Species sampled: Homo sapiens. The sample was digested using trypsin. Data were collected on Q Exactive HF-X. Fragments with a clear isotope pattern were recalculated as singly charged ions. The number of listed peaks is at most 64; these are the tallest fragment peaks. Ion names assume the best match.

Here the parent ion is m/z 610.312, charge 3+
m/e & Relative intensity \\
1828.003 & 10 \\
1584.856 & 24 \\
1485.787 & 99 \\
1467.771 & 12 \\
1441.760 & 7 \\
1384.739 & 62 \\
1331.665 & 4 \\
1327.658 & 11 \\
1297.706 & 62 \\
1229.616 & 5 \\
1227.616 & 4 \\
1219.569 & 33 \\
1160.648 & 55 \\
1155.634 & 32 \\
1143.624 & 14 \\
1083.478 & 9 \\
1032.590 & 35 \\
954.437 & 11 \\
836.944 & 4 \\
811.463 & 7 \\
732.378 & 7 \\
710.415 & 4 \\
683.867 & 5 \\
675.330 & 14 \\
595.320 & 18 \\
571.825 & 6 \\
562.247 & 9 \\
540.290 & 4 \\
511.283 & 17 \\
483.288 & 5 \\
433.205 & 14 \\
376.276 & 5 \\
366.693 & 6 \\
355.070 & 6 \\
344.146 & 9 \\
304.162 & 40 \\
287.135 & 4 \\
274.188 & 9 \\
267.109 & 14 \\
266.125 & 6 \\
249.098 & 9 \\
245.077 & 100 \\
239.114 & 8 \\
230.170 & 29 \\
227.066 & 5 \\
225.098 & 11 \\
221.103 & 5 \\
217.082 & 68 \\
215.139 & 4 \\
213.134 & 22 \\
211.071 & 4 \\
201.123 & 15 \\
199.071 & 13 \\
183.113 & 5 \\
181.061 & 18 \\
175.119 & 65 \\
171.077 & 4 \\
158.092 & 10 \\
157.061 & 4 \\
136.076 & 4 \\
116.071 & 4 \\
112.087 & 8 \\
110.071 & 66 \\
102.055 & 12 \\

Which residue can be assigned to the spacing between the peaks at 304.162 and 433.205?
The distance between the peaks is 129.043, which fits the residue mass of glutamate (E), 129.043.

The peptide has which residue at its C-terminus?
R, arginine.

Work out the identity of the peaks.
{"y1+ +R": 175.12, "y2+ +E": 304.16, "y3+ +E": 433.21, "y4+ +E": 562.25, "y5+ +L": 675.33, "y6+ +K(+229.16)": 1032.59, "y7+ +Q": 1160.65, "y8+ +H": 1297.71, "y9+ +S": 1384.74, "y10+ +T": 1485.79, "y11+ +V": 1584.86, "b2+ +DE": 245.08, "b3+ +V": 344.15, "y1-NH3+": 158.09, "y2-NH3+": 287.14, "y7-NH3+": 1143.62, "y7-H2O++": 571.83, "y9-H2O++": 683.87, "y10-H2O+": 1467.77, "b2-H2O+": 227.07, "a2+": 217.08, "int VT-H2O": 183.11, "int VT": 201.12, "int SH": 225.10, "int HQ": 266.13, "int SHQK(+229.16)": 710.42, "immonium E": 102.06, "immonium H": 110.07, "immonium R-NH3": 112.09, "cleaved tag": 230.17}

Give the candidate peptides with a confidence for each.
- DEVTSHQK(+229.16)LEEER (confidence 99%)